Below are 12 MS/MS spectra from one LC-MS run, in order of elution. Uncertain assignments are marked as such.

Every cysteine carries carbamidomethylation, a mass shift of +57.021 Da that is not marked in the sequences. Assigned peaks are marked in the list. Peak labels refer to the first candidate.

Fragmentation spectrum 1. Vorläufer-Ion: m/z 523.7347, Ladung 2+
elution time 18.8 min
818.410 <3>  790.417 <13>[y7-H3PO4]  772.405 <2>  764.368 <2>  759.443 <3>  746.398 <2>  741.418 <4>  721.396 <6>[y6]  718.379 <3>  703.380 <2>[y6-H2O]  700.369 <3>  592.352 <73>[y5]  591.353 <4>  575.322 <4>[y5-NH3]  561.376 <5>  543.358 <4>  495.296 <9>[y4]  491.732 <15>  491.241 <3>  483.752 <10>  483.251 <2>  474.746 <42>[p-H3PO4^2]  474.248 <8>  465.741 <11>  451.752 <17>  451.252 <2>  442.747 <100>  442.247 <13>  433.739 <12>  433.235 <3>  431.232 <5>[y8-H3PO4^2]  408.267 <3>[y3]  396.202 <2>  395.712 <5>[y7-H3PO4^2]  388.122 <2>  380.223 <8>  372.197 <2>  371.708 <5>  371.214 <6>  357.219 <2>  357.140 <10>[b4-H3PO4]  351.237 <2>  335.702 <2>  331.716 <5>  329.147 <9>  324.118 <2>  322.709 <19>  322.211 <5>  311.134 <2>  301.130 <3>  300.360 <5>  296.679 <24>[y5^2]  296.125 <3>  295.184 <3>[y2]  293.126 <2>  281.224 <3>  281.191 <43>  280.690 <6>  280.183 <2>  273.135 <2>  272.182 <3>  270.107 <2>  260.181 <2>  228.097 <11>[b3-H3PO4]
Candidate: SAS[+79.9663]EPSLNR[+6.0201] (prob. 98%)

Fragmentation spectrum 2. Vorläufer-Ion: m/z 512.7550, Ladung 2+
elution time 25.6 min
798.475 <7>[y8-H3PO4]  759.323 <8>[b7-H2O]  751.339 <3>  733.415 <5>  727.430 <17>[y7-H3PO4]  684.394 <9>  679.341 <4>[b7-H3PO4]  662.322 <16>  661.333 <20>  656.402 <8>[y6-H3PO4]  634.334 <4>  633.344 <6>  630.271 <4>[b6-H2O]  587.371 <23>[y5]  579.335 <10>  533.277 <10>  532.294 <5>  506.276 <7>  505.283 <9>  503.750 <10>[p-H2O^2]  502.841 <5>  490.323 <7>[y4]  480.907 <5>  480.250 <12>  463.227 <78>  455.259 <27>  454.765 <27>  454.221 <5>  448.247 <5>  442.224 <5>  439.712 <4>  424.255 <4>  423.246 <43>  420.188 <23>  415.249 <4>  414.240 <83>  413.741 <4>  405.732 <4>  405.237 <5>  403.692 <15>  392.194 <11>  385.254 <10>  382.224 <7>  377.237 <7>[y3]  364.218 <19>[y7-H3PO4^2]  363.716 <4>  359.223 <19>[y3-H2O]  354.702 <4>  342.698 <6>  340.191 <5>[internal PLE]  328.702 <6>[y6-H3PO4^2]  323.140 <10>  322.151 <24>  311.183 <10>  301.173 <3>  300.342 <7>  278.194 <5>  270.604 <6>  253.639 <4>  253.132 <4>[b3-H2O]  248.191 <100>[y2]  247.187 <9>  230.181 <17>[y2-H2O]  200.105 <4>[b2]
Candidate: QAAS[+79.9663]PLEPK[+4.0251] (prob. 99%)
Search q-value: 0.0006

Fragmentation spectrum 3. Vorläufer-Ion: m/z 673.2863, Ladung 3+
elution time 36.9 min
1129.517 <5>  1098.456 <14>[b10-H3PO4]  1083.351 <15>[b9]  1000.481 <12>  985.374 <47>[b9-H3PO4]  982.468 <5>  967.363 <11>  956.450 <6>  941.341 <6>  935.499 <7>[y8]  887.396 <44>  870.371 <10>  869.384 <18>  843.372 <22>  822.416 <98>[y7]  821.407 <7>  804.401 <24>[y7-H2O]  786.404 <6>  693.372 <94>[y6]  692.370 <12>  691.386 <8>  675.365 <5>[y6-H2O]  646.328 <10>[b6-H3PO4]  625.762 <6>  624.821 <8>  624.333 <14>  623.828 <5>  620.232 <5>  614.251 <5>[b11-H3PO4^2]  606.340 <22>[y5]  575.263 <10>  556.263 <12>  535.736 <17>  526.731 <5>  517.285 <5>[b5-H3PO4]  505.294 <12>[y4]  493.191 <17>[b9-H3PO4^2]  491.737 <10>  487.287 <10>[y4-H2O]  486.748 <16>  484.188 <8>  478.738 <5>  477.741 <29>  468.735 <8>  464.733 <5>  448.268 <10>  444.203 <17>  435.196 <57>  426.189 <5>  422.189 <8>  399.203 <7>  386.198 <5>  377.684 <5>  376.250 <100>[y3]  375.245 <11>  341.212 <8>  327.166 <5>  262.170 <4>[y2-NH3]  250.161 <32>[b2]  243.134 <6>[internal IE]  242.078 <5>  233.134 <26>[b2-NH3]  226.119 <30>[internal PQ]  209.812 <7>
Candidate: SR[+6.0201]PTS[+79.9663]EGS[+79.9663]DIESTEPQK[+4.0251] (prob. 90%) or SR[+6.0201]PT[+79.9663]SEGS[+79.9663]DIESTEPQK[+4.0251] (prob. 10%)
The doubt is over which residue is modified.
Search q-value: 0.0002

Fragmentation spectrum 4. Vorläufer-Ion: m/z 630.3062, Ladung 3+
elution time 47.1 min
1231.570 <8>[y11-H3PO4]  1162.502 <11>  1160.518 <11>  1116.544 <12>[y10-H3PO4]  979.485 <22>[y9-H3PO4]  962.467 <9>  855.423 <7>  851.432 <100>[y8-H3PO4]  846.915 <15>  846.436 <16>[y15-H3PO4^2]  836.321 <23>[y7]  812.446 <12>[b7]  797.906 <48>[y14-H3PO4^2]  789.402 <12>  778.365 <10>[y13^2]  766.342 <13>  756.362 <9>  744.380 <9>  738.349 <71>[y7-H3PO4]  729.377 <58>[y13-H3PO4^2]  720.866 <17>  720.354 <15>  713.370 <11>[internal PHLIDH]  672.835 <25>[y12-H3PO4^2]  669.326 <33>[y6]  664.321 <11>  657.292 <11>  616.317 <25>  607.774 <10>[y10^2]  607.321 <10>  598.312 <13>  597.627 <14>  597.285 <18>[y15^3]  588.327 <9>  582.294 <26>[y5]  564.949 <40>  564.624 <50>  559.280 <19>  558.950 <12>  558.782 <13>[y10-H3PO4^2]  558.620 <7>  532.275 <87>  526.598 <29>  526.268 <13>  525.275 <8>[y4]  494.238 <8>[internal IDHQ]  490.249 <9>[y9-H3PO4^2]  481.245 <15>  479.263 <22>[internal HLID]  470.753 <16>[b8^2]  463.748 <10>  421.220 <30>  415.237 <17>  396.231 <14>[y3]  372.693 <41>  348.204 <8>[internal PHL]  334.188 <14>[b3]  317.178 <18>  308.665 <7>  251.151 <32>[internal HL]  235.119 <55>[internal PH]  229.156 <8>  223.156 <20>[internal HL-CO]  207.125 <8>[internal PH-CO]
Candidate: VPHLIDHQIS[+79.9663]SGENTR[+6.0201] (prob. 95%)
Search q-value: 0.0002

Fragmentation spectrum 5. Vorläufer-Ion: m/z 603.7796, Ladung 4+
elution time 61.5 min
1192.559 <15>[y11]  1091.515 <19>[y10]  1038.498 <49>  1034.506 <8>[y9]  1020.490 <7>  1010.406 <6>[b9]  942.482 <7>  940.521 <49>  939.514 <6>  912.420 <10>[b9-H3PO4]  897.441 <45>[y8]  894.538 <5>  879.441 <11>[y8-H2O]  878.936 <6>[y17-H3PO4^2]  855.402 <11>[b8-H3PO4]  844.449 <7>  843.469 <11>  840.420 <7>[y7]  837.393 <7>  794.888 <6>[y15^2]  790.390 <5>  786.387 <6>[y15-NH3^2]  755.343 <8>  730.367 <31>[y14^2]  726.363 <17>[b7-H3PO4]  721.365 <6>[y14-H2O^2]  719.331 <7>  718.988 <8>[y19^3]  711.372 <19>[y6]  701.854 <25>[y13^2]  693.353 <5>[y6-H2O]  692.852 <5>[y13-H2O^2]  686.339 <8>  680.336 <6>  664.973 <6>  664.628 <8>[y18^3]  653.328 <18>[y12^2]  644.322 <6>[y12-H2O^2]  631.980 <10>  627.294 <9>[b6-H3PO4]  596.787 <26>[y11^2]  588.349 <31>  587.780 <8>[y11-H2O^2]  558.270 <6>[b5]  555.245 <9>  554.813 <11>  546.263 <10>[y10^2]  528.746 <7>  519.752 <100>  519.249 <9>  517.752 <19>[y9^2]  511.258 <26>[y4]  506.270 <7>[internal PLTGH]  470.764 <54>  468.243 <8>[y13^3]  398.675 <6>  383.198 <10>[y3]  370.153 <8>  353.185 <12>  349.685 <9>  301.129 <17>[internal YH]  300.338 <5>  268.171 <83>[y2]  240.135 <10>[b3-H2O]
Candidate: GSIYHS[+79.9663]VEGPLTGHGESIQDSR[+6.0201] (prob. 90%) or GS[+79.9663]IYHSVEGPLTGHGESIQDSR[+6.0201] (prob. 5%)
The doubt is over which residue is modified.
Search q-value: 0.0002

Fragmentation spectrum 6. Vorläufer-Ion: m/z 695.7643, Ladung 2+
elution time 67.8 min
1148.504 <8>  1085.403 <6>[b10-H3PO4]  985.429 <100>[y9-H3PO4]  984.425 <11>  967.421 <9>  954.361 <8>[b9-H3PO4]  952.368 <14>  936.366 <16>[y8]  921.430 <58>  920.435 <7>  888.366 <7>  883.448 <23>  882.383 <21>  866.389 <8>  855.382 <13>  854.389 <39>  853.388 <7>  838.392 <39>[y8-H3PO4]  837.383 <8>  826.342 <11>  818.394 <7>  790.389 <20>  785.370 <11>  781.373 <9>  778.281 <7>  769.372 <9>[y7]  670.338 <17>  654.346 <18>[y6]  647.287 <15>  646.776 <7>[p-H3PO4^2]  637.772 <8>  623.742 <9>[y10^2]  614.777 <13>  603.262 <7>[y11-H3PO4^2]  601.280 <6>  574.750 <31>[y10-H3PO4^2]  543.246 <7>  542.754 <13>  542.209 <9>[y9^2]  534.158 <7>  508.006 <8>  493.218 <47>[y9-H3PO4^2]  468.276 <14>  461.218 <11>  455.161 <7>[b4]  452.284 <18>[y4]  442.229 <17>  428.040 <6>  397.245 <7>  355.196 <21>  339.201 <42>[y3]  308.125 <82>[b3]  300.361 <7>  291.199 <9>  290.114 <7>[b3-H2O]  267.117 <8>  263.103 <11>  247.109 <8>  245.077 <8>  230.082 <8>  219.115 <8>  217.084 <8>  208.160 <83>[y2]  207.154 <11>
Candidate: SGYM[+15.9949]S[+79.9663]DSDLMGK[+4.0251] (prob. 90%) or SGYMS[+79.9663]DSDLM[+15.9949]GK[+4.0251] (prob. 5%)
The doubt is over which residue is modified.
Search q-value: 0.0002

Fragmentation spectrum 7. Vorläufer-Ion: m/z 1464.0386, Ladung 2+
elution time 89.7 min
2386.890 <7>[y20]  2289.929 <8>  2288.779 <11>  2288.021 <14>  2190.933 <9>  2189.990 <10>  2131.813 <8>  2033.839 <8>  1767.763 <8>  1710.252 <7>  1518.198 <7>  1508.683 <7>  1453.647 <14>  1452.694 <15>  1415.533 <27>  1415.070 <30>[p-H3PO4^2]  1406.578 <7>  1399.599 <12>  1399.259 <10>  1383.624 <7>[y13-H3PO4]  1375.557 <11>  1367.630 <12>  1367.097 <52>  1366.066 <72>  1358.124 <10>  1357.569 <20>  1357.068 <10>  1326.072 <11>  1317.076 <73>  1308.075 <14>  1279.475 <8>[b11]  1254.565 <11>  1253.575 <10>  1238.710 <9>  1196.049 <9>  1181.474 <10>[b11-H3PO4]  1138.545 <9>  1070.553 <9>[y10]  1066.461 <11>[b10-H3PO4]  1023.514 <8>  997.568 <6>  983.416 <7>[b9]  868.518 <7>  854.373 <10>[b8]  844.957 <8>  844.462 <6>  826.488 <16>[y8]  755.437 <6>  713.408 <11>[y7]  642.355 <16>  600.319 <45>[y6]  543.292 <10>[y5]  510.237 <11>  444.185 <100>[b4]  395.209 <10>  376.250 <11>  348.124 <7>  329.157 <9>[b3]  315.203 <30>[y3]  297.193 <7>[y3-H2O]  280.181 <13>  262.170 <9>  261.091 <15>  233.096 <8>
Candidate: GRDDPGQQET[+79.9663]DS[+79.9663]S[+79.9663]EDEDIIGPMPAK (prob. 98%)
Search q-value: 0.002

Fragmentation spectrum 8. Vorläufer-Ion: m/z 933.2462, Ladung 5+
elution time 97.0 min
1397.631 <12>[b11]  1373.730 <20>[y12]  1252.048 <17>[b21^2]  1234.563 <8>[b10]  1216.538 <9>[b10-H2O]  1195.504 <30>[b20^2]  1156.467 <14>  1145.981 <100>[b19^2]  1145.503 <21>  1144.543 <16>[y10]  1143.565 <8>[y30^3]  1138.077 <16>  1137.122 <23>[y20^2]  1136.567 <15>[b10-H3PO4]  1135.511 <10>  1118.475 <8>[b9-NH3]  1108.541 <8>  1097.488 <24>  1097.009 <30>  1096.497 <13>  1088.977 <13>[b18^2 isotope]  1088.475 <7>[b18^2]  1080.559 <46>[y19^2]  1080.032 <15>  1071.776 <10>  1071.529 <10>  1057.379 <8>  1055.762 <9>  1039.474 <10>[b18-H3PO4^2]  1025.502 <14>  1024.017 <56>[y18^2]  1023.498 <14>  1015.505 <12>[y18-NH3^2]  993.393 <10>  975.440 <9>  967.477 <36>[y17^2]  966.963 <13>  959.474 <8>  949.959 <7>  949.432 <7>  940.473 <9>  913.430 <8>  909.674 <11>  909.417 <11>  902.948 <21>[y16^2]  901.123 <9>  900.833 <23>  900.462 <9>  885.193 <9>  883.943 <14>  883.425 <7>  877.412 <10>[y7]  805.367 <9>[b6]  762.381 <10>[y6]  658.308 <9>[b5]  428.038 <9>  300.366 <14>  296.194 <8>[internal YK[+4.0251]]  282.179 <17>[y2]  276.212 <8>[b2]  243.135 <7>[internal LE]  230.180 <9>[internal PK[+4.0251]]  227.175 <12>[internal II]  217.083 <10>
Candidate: R[+6.0201]LS[+79.9663]SQFENSVYK[+4.0251]GDDDDEDVIILEENSTPK[+4.0251]PAVDHDIDMK[+4.0251] (prob. 55%) or R[+6.0201]LSS[+79.9663]QFENSVYK[+4.0251]GDDDDEDVIILEENSTPK[+4.0251]PAVDHDIDMK[+4.0251] (prob. 35%)
The doubt is over which residue is modified.

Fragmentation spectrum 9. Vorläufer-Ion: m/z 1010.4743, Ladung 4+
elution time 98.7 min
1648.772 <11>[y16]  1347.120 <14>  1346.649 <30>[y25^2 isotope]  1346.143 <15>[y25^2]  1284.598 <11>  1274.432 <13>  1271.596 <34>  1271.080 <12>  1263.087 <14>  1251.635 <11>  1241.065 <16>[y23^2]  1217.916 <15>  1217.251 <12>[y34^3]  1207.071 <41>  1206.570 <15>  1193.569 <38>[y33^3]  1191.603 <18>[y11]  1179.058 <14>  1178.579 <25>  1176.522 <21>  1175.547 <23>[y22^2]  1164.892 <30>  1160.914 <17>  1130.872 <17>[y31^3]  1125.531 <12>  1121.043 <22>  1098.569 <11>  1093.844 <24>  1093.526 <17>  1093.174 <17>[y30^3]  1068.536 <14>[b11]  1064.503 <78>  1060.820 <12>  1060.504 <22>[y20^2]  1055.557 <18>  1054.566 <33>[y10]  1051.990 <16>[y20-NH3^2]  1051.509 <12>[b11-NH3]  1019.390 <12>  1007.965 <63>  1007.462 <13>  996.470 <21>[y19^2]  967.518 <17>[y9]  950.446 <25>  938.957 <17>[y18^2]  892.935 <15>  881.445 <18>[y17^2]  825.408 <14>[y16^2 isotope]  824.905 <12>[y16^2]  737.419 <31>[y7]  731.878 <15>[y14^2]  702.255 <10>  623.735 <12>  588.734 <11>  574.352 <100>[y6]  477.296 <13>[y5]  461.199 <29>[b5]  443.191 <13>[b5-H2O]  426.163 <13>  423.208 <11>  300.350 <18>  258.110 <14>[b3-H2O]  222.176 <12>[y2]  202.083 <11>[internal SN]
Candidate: TSSNASTISGR[+6.0201]LS[+79.9663]PIMTEQDDLGEGDVHSMVYPPSAAK[+4.0251] (prob. 75%) or TSSNASTIS[+79.9663]GR[+6.0201]LSPIMTEQDDLGEGDVHSMVYPPSAAK[+4.0251] (prob. 5%)
The doubt is over which residue is modified.

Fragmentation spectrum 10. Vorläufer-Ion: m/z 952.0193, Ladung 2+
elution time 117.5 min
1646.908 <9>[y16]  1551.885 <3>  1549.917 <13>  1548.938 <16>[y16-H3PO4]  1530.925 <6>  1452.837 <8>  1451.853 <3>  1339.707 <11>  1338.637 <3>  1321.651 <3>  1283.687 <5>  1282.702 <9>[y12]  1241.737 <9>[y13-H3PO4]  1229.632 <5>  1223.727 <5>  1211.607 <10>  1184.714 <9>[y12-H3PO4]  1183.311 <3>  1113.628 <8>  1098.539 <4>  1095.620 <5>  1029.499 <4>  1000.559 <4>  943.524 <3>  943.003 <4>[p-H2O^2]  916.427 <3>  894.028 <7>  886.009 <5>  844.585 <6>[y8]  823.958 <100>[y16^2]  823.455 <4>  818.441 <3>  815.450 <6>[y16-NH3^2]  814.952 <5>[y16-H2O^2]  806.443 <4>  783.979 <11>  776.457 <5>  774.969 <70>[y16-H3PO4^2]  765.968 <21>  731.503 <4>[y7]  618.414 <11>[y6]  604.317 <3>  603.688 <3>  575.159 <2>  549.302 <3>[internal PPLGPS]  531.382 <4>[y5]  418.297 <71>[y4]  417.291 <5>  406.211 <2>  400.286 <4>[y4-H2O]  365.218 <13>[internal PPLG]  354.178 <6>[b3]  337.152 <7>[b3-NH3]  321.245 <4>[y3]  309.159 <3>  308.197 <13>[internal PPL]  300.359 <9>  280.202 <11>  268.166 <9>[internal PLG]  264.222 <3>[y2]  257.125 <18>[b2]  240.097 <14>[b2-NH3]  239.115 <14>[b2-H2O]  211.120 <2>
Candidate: QQPPLGPSSS[+79.9663]LLSLPGLK[+4.0251] (prob. 40%) or QQPPLGPSS[+79.9663]SLLSLPGLK[+4.0251] (prob. 40%) or QQPPLGPS[+79.9663]SSLLSLPGLK[+4.0251] (prob. 20%)
The doubt is over which residue is modified.

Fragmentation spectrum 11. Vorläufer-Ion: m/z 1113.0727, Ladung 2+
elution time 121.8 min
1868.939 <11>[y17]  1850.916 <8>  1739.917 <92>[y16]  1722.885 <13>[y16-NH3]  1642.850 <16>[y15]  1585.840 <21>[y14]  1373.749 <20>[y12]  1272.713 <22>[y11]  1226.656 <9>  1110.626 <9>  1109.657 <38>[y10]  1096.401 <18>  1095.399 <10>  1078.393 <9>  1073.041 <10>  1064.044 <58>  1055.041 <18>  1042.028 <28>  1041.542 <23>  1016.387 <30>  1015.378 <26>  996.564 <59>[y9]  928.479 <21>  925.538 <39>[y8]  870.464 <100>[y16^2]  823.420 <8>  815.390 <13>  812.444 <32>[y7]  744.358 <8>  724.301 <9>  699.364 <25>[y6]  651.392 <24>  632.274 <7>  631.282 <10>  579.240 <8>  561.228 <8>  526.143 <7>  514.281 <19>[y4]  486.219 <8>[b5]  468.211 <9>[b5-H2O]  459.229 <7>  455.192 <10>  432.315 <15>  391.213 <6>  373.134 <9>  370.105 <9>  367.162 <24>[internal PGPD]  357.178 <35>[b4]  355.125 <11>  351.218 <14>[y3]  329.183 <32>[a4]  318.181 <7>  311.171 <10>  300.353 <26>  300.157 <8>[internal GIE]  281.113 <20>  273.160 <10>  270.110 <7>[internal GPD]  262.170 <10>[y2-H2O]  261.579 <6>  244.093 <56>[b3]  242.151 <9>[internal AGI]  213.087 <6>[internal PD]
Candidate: DAGIEPGPDTYLALLNAYAEK[+4.0251] (prob. 99%)
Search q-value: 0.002

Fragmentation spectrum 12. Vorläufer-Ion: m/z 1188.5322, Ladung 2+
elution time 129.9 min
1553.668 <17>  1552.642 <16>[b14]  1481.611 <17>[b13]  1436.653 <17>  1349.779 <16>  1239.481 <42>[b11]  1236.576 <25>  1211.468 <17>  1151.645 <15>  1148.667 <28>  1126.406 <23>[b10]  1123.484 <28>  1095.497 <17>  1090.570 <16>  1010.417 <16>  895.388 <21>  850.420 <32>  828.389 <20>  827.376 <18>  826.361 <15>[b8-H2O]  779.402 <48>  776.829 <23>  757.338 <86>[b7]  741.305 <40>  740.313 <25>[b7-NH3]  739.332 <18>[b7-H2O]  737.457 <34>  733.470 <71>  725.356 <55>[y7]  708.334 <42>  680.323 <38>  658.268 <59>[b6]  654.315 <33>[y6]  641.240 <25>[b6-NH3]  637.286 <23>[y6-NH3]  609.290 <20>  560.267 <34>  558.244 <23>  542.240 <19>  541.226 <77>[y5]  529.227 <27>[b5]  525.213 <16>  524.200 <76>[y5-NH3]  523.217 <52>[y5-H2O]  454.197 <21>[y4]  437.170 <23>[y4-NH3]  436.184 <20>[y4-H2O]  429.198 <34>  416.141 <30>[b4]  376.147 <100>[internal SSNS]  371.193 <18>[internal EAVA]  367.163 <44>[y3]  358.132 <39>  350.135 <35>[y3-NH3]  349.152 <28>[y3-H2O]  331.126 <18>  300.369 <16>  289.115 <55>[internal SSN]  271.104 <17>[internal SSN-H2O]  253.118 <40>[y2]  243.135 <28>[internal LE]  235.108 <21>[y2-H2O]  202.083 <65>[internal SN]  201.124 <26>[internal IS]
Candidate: NADDLEVSS[+79.9663]DIIEAVAISSNSF (prob. 60%) or NADDLEVS[+79.9663]SDIIEAVAISSNSF (prob. 35%)
The doubt is over which residue is modified.

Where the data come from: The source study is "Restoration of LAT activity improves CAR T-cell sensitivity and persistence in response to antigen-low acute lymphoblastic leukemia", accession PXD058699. Origin (species): Homo sapiens. Sample details: strain: Jurkat (CD22BBz CAR clone) co-incubated with NALM6; material: cells; time: 15 min co-incubation; extract: phosphopeptides (TiO2 and Fe-NTA enrichment); fraction: high pH fraction 6. The proteins underwent trypsin digestion. Setup: Q Exactive HF-X, HCD.